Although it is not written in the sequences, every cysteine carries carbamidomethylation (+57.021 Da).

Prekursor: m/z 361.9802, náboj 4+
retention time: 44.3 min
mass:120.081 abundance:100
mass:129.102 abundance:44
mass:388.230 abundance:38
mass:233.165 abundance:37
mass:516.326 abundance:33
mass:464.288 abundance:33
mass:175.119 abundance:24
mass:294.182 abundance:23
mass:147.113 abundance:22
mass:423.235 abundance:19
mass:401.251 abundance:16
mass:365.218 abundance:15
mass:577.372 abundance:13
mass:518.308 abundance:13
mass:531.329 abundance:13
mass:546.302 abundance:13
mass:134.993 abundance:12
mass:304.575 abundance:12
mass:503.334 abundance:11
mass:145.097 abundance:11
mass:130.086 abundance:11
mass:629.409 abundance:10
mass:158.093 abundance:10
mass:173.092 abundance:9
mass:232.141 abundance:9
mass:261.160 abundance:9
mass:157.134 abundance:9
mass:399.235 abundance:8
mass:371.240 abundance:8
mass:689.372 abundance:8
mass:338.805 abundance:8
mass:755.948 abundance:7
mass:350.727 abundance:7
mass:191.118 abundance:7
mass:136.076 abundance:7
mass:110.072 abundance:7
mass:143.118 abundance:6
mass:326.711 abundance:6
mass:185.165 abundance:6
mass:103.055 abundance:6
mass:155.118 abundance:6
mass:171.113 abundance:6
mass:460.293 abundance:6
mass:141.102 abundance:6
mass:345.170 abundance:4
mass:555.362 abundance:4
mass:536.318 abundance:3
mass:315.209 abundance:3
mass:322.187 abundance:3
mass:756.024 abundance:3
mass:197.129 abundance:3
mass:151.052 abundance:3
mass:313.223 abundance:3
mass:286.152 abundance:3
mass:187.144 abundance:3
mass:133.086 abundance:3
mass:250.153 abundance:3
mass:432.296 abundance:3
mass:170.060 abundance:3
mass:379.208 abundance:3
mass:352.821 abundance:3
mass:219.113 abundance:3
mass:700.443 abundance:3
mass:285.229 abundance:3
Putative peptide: KIAFAITAIKGVGR (99%)
Modifications: none
Molecular formula: C67H117N19O16
Precursor error: -0.6 ppm
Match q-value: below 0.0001
Stretches of unproven order: K1-A3, G11-V12
Marked peaks:
120.081,Imm-F
158.093,y1-NH3
175.119,y1
232.141,y2
250.153,y5-NH3++
285.229,a3
313.223,b3
315.209,y6++
350.727,y7++
388.230,y4
401.251,y8++
432.296,a4
460.293,b4
503.334,a5
516.326,y5
531.329,b5
629.409,y6
700.443,y7
Further peaks fit a co-eluting peptide: REIFITFR/3 at m/z 361.21, with b2 286.152, y2 322.187, b3 399.235, y3 423.235, y4 536.318, b4 546.302

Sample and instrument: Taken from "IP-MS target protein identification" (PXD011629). The sample: material: SDS-PAGE gel band of immunoprecipitate; treatment: immunoprecipitation with monoclonal antibody; extract: antibody pull-down, in-gel digest. Cleavage enzyme: trypsin. Fragmentation was done with HCD.